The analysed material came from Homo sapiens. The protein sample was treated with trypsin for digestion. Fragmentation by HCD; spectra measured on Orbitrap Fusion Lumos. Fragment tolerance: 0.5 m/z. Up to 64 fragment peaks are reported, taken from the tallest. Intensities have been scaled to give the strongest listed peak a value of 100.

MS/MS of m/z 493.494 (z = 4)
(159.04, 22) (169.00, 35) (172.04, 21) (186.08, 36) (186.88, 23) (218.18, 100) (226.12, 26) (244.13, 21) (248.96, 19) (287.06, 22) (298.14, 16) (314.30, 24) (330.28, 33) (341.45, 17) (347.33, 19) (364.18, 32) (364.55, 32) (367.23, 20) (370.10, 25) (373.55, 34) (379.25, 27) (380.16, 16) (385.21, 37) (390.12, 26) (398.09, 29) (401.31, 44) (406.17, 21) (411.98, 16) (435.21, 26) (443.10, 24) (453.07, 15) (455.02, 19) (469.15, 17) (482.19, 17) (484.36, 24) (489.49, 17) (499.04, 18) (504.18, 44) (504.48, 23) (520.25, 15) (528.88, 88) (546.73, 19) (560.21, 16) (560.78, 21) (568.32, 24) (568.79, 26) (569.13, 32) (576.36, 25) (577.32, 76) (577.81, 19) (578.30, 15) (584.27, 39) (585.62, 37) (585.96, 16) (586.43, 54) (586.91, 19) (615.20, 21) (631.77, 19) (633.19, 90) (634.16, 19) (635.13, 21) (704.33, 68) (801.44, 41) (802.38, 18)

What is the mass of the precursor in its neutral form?
1969.947 Da [(m/z − 1.00728) × 4].

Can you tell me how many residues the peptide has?
It has 20 residues.

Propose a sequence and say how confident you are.
KGKADAGKEGNNPAENGDAK (99%)

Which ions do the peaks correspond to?
186.08 → b2
218.18 → y2
367.23 → b4-H2O
385.21 → b4
390.12 → y4
401.31 → y8 2+
482.19 → b5-H2O
504.18 → y5
528.88 → b11 2+
585.96 → b12 2+
615.20 → y6-H2O or y19 3+
633.19 → y6
634.16 → y6 isotope
704.33 → y7
801.44 → y8
802.38 → y8 isotope